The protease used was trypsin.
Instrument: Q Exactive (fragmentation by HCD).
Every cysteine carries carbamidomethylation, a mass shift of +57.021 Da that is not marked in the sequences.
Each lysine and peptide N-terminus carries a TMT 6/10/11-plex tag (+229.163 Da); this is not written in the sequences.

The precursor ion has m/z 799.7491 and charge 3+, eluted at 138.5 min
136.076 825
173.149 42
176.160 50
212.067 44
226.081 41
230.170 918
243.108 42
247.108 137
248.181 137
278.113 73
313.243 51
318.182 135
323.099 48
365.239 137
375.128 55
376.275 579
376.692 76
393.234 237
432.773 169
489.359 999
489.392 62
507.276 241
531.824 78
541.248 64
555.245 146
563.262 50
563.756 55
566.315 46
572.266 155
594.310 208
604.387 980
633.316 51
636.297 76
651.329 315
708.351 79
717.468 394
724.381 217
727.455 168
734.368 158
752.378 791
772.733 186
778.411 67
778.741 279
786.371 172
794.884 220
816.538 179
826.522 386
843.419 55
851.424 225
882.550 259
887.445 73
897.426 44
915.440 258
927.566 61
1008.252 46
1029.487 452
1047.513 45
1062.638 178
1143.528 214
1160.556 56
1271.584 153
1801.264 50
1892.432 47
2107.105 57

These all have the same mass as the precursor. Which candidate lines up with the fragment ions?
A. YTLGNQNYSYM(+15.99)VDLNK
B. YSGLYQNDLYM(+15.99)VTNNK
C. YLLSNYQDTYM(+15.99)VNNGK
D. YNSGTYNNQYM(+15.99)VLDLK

D.

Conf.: probable, 90%
Peak annotations: imm. Y (136.08), whole tag (230.17), NQ internal (243.11), YN internal (278.11), a1 (365.24), y1 (376.28), b1 (393.23), y2 (489.36), b2 (507.28), a3 (566.32), b3 (594.31), y3 (604.39), b4-H2O (633.32), b4 (651.33), y4 (717.47), a5 (724.38), b5-H2O (734.37), b5 (752.38), prec-CH4SO³⁺ (778.41), y5 (816.54), a6 (887.45), b6-H2O (897.43), b6 (915.44), b7 (1029.49), y7-CH4SO (1062.64), b8 (1143.53), b9 (1271.58)